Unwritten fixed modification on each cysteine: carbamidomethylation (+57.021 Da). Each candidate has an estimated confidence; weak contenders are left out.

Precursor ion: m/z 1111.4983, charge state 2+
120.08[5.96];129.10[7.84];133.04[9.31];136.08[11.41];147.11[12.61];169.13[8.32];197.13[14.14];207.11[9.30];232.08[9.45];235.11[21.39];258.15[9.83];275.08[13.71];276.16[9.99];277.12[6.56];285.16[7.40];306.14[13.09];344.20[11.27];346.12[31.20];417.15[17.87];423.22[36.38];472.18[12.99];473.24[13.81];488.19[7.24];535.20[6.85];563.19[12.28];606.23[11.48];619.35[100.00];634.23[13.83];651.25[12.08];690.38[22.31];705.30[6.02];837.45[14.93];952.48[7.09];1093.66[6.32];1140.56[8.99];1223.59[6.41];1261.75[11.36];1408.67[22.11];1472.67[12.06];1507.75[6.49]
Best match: YAACNAVGQM[+15.9949]STDFAPVFEK
ID confidence: near certain, 99%
Other candidates: none close
Mods: oxidation on M10 | Calculated mass: 2220.9820 Da | Precursor mass error: +0.0 ppm | Intensity explained: 89% | Cleavages seen: 12 of 19 | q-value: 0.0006 | Order taken from the database: Y1-A2, C4-A6, G8-M10, S11-T12, P16-V17
Peak identities:
- y1, 147.11
- y2, 276.16
- y3, 423.22
- y5, 619.35
- y6, 690.38
- y7, 837.45
- y8, 952.48
- y10, 1140.56
- y13, 1472.67
- b2, 235.11
- b3, 306.14
- b6, 651.25
- y1-H2O, 129.10
- y2-H2O, 258.15
- y11-CH4SO, 1223.59
- y13-CH4SO, 1408.67
- y14-CH4SO, 1507.75
- b5-NH3, 563.19
- b6-NH3, 634.23
- a2, 207.11
- int(PV-CO), 169.13
- int(PV), 197.13
- int(AC), 232.08
- int(CN), 275.08
- int(FE), 277.12
- int(NAV), 285.16
- int(PVF), 344.20
- int(ACN), 346.12
- int(AACN), 417.15
- int(PVFE), 473.24
- immonium F, 120.08
- immonium C(cam), 133.04
- immonium Y, 136.08

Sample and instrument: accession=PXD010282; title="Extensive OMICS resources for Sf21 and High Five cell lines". The study covers Spodoptera frugiperda and Trichoplusia ni. Sample details: strain: Sf21; material: cells; extract: tryptic peptides, high pH reversed-phase prefractionated; method: MaxQuant Andromeda peak list, HCD FTMS. The protein sample was treated with trypsin for digestion. The peak lists were processed by MaxQuant, which moves fragments of known charge to their 1+ m/z.